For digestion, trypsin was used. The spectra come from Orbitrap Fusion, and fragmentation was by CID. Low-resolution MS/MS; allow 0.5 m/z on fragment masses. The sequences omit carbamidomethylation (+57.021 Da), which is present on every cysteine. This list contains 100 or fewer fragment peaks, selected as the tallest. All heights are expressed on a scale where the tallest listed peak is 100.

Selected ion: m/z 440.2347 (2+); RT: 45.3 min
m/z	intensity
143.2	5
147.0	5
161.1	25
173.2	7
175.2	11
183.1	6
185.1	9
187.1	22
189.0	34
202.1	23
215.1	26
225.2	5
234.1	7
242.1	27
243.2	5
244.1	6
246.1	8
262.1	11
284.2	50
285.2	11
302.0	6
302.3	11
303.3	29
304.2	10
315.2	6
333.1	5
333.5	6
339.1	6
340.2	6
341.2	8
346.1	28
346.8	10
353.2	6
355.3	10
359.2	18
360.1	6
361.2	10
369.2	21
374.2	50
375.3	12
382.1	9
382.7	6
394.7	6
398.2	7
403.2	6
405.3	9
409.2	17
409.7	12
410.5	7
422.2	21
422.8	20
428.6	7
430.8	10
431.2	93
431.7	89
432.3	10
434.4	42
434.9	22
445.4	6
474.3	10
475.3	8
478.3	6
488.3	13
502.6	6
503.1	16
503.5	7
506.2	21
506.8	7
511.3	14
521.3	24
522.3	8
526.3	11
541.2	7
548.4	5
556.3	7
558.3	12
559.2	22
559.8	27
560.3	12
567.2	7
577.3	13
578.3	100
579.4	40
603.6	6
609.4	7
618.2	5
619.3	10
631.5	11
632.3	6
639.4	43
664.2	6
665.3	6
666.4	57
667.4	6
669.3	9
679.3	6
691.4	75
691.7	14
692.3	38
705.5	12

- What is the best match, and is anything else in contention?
  TSLGFAGAR
Estimated probability: 0.99

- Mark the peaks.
  a_2 (161.1), y_1 (175.2), b_2 (189.0), y_2 (246.1), b_3-H2O (284.2), y_3 (303.3), b_4-H2O (341.2), b_4 (359.2), b_4 M+1 (360.1), y_4 (374.2), y_4 M+1 (375.3), precursor-H2O++ (431.2), a_5 (478.3), b_5-H2O (488.3), b_5 (506.2), y_5 (521.3), y_5 M+1 (522.3), b_6 (577.3), y_6 (578.3), y_6 M+1 (579.4), y_7 (691.4)

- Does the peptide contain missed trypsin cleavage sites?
  None.

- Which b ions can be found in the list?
  b2, b4, b5 and b6.